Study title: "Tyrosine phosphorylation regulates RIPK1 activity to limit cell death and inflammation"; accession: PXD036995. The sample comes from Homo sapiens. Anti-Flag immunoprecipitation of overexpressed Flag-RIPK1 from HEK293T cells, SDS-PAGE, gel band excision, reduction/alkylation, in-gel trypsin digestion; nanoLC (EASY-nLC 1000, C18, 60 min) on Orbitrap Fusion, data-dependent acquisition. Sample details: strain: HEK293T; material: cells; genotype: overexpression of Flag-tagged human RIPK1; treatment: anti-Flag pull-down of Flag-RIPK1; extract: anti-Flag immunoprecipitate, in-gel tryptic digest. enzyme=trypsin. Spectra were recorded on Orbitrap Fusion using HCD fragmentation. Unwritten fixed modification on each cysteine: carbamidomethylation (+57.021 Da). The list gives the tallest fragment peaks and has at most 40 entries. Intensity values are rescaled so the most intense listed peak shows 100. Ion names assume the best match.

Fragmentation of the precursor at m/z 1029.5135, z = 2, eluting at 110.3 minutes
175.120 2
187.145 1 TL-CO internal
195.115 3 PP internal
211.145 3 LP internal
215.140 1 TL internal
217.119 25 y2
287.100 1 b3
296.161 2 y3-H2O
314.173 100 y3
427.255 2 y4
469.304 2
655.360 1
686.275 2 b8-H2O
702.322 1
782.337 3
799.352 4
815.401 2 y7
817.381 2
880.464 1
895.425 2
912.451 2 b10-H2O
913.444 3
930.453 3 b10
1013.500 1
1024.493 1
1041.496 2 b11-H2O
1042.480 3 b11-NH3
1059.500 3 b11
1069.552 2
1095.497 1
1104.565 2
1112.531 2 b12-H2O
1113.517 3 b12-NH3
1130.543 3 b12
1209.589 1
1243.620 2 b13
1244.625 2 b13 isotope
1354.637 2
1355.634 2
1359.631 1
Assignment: DGNASGTTLLEALDCILPPT (prob. 90%)
Mods: only the fixed ones
Theoretical neutral mass: 2056.9987 Da
Precursor error: +6.7 ppm
Neutral mass: 2057.012 Da
Termini: one end was not made by the enzyme
Order taken from the database: D1-N3, A4-L10, D14-I16, P19-T20